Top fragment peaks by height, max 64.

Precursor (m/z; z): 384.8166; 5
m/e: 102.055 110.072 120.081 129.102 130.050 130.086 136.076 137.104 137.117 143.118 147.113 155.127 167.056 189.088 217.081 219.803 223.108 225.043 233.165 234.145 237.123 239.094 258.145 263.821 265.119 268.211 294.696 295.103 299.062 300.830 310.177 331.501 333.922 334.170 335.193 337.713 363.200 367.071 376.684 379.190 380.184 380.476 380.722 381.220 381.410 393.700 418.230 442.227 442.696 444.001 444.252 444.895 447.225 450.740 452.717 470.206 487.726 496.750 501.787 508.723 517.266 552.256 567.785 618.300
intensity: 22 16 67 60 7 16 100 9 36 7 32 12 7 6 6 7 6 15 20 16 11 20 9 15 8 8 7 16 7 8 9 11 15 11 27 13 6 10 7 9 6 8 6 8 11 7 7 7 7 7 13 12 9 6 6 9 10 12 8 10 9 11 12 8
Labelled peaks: imm E (102.055) | imm F (120.081) | y1-H2O (129.102) | y1-NH3 (130.086) | y1 (147.113) | a2 (233.165) | y2-H2O (258.145) | y7+++ (263.821) | b5++ (294.696) | y6++ (337.713) | p-NH3^5 (381.410) | y4 (418.230) | y12+++ (444.895) | y8-H2O++ (450.740) | b9++ (501.787) | y9++ (517.266) | y10++ (567.785) | y11++ (618.300)
Proposed peptide: FLKKAPTTDEDKKAAEK (high)
PTMs: none
Chemical formula: C85H142N22O28
Calculated mass: 1919.0364 Da
Share of listed intensity explained: 37%
Cleavages seen: 9 of 16
Precursor neutral mass: 1919.047 Da
Residues the ladder does not order: F1-A5, A14-E16

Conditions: The sample was taken from Homo sapiens. Sample conditions: material: prostate tissue, FFPE radical prostatectomy; extract: whole cell protein extract, FASP digest; method: super-SILAC spike-in, SAX fractionation, Q Exactive. The proteins were cleaved with trypsin. Fragmentation method: HCD.